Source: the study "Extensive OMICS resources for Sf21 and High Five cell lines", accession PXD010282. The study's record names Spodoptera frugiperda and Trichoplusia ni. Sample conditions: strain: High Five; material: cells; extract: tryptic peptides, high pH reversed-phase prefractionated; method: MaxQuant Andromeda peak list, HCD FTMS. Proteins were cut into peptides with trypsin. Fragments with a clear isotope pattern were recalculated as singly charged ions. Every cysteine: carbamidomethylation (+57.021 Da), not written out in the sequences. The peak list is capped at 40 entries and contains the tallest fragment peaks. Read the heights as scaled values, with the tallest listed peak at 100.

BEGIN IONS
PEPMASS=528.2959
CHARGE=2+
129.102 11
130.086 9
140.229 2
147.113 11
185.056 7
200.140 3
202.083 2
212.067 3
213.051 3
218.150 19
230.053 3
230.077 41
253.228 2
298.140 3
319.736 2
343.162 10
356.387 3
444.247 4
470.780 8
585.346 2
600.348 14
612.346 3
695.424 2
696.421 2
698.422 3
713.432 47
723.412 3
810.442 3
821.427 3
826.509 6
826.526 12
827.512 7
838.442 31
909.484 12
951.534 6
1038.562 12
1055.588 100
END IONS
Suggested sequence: DNIIRPEAK
Estimated confidence: 99%
PTMs: none; Calculated monoisotopic mass: 1054.5771 Da; Cleavages seen: 7 of 8; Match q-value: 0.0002; Precursor neutral mass: 1054.577 Da
Peak labels: 1055.588 p | 713.432 y(6) | 230.077 b(2) | 838.442 b(7) | 218.150 y(2) | 600.348 y(5) | 909.484 b(8) | 147.113 y(1) | 129.102 y(1)-H2O | 343.162 b(3) | 130.086 y(1)-NH3 | 470.780 y(8)++ | 826.509 y(7) | 444.247 y(4) | 212.067 b(2)-H2O | 200.140 y(2)-H2O | 298.140 internal PEA | 612.346 b(5) | 213.051 b(2)-NH3 | 695.424 y(6)-H2O | 202.083 a(2)